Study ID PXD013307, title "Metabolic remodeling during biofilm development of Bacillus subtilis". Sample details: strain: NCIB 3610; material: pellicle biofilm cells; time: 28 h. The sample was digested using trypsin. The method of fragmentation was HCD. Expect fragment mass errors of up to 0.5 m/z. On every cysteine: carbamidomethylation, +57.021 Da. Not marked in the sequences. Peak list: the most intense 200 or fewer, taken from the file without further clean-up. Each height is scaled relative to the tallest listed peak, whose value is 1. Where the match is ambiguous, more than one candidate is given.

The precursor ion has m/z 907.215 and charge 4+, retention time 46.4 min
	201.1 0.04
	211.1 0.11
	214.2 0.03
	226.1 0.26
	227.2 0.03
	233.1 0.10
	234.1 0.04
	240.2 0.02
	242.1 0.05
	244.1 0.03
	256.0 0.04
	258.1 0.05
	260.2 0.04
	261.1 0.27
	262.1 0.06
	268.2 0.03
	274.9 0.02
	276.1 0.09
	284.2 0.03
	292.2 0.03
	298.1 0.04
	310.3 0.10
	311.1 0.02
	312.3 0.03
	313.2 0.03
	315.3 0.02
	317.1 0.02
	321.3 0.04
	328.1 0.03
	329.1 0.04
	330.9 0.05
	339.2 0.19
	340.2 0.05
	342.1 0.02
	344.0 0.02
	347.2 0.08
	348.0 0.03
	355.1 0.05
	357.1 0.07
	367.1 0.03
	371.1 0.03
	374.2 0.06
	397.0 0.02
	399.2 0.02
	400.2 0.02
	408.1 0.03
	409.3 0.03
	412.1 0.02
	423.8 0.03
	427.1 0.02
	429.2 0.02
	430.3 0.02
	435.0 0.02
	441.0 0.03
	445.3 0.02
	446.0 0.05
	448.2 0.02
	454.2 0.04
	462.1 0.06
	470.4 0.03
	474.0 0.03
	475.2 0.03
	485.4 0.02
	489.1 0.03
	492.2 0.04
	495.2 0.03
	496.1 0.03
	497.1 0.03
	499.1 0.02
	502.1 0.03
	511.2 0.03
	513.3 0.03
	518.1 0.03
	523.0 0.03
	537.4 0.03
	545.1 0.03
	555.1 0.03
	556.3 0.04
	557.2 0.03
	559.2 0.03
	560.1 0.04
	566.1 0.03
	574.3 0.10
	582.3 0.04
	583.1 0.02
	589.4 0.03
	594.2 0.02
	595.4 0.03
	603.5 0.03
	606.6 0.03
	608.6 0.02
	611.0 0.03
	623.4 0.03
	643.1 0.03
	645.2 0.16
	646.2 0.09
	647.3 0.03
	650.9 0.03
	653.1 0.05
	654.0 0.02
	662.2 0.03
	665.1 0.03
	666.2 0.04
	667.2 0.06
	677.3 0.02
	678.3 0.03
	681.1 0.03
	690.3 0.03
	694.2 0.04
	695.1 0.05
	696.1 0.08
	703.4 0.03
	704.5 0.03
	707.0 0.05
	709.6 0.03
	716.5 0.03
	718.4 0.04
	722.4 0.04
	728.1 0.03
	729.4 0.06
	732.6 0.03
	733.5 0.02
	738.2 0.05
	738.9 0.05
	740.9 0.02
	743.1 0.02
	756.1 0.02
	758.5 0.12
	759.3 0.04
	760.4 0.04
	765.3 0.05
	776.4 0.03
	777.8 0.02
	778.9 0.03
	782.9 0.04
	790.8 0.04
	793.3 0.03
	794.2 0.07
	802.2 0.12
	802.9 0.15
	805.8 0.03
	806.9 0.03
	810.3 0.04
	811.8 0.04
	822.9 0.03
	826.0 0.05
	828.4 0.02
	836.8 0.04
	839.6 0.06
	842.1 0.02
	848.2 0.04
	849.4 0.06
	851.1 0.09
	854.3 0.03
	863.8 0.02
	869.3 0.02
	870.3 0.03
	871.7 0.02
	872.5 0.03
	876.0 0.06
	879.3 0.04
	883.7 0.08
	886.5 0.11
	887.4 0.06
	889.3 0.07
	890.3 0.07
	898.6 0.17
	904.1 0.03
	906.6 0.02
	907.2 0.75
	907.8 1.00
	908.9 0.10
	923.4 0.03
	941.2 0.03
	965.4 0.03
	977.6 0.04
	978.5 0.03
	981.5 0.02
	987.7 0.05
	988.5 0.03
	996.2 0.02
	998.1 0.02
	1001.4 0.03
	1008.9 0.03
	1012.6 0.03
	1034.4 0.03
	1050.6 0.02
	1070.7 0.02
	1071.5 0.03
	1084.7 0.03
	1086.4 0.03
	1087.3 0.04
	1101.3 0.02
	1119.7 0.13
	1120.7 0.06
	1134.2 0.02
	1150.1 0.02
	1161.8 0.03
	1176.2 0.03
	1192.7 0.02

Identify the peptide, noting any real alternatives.
1. LFIPGHHYQKDEVIQFADQTGDSLQLAQVAEK (99%)

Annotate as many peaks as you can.
233.1: a2
261.1: b2
276.1: y2
347.2: y3
374.2: b3
574.3: y5
645.2: y6
758.5: y7
759.3: y7 13C
802.2: y15²⁺ or b7
886.5: y8
887.4: y8 13C
1134.2: b19²⁺

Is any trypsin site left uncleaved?
1, C-terminal to K10.

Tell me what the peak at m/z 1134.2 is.
The ion b19²⁺ gives the peak at m/z 1134.2; it corresponds to the first 19 residues (LFIPGHHYQKDEVIQFADQ), charge 2+.

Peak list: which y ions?
y2, y3, y5, y6, y7 and y8.

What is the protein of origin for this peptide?
Quinolinate synthase (nadA, Q9KWZ1), residues 41 to 72.